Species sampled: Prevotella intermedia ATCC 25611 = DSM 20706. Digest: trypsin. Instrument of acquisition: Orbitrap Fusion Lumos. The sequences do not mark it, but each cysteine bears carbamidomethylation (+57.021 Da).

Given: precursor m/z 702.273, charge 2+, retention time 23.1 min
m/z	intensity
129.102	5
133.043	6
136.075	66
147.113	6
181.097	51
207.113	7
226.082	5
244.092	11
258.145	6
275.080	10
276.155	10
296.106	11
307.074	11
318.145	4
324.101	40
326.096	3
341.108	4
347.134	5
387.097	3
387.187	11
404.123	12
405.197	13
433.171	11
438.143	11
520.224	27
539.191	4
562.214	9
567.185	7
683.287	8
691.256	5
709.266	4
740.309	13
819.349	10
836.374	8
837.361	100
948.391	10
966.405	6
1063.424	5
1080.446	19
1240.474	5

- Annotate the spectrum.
  147.113 (y1); 276.155 (y2); 405.197 (y3); 520.224 (y4); 683.287 (y5); 740.309 (y6); 837.361 (y7); 966.405 (y8); 1080.446 (y9); 1240.474 (y10); 324.101 (b2); 438.143 (b3); 567.185 (b4); 129.102 (y1-H2O); 258.145 (y2-H2O); 387.187 (y3-H2O); 819.349 (y7-H2O); 948.391 (y8-H2O); 1063.424 (y9-NH3); 296.106 (a2); 539.191 (a4); 226.082 (internal NE-H2O); 244.092 (internal NE); 275.080 (internal CN); 318.145 (internal PGY); 404.123 (internal CNE); 433.171 (internal PGYN(+0.98)); 562.214 (internal PGYN(+0.98)E); 691.256 (internal PGYN(+0.98)EE); 133.043 (immonium C(cam)); 136.075 (immonium Y)

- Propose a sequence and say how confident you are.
  1) YCNEPGYN(+0.98)EEK (confidence 99%)

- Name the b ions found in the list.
  b2, b3 and b4.

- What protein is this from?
  Peptidase M6 (CUB97_03000, A0A2M8M7Z6), residues 178 to 188; the same sequence is also encoded elsewhere (other genes: 5).

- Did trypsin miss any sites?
  No missed cleavages.

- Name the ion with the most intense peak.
  m/z 837.361 is identified as y7, representing the last 7 residues (PGYNEEK), charge 1+.